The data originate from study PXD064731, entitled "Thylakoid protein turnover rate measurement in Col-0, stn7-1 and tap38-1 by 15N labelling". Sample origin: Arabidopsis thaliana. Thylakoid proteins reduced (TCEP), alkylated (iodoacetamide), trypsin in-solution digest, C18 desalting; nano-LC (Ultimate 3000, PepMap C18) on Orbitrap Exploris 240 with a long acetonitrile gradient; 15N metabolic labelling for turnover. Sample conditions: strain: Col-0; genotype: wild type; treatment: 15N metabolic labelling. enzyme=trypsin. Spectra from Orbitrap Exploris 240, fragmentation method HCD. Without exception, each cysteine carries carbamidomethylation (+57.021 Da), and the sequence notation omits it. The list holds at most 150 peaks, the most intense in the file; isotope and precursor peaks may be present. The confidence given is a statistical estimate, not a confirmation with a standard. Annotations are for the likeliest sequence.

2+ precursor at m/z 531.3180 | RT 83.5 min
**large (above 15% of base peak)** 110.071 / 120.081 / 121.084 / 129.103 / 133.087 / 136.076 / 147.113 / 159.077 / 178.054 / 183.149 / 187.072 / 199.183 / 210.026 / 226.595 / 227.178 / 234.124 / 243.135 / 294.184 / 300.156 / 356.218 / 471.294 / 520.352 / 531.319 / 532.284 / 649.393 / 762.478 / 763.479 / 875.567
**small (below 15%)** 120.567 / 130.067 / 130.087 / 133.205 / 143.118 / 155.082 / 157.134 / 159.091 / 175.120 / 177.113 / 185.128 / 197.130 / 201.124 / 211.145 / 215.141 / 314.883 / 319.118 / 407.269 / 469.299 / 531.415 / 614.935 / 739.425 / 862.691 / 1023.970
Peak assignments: y1 at 147.11; y2 at 294.18; y3 at 407.27; y4 at 520.35; y5 at 649.39; y6 at 762.48; y7 at 875.57; b2 at 187.07; b3 at 300.16; y1-H2O at 129.10; y1-NH3 at 130.09; a2 at 159.08; p++ at 531.32; internal-LIE at 356.22; imm F at 120.08; imm F isotope at 121.08; y6 isotope at 763.48
First choice: DALIELLFK
Estimated confidence: 0.99
Modifications: none | Calculated mass: 1060.6168 Da | Mass error: +4.3 ppm | Cleavages seen: 7 of 8 | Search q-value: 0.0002 | Order not fixed by the main ion series: D1-A2